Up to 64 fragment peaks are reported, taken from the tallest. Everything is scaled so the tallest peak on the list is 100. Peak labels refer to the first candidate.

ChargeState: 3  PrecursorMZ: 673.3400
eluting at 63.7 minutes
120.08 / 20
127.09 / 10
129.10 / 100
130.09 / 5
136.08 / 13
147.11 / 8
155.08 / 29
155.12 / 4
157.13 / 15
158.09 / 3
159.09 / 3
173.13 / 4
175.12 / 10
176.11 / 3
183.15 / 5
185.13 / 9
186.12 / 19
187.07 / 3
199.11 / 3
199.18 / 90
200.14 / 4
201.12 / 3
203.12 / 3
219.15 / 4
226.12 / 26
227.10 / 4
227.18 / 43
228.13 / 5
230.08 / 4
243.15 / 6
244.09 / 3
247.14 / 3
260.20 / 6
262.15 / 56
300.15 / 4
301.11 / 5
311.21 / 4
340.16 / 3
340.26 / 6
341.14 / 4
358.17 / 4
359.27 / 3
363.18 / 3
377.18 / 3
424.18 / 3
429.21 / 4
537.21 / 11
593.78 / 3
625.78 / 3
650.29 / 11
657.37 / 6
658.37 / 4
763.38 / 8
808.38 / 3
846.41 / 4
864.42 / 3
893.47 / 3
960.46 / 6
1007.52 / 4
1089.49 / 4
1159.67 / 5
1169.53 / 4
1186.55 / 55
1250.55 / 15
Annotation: 175.12 [y(1)+ +R]; 262.15 [y(2)+ +S]; 377.18 [y(3)+ +D]; 537.21 [y(4)+ +C[+57.0215]]; 650.29 [y(5)+ +I]; 763.38 [y(6)+ +I]; 1250.55 [y(10)+]; 625.78 [y(10)++]; 227.18 [b(2)+ +LI]; 340.26 [b(3)+ +L]; 158.09 [y(1)-NH3+]; 846.41 [y(7)-CH4SO+]; 960.46 [y(8)-CH4SO+]; 1089.49 [y(9)-CH4SO+]; 1186.55 [y(10)-CH4SO+]; 593.78 [y(10)-CH4SO++]; 199.18 [a(2)+]; 230.08 [int(DGG)]; 243.15 [int(GGK)]; 244.09 [int(ADG)]; 300.15 [int(LAD)]; 301.11 [int(ADGG)]; 341.14 [int(PEN)]; 358.17 [int(DGGK)]
Call: LILADGGKPENM[+15.9949]IIC[+57.0215]DSR (prob. 99%)
Mods: oxidation on M12 and carbamidomethylation on C15 | Formula: C84H144N24O29S2 | Monoisotopic mass: 2016.9972 Da | Mass error: +0.5 ppm | Explained intensity: 50% | Bonds covered: 9 of 17 | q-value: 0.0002 | From protein: Malate dehydrogenase (TDE_2446, Q73JN6) | Residues: 240-257 | Species: Treponema denticola | Order not shown by the fragments: A4-K8, P9-M12

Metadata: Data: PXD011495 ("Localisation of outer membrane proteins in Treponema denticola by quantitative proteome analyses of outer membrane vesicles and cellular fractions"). Origin (species): Treponema denticola ATCC 35405. Sample details: strain: ATCC 35405. The digesting enzyme was trypsin. MS instrument: Q Exactive.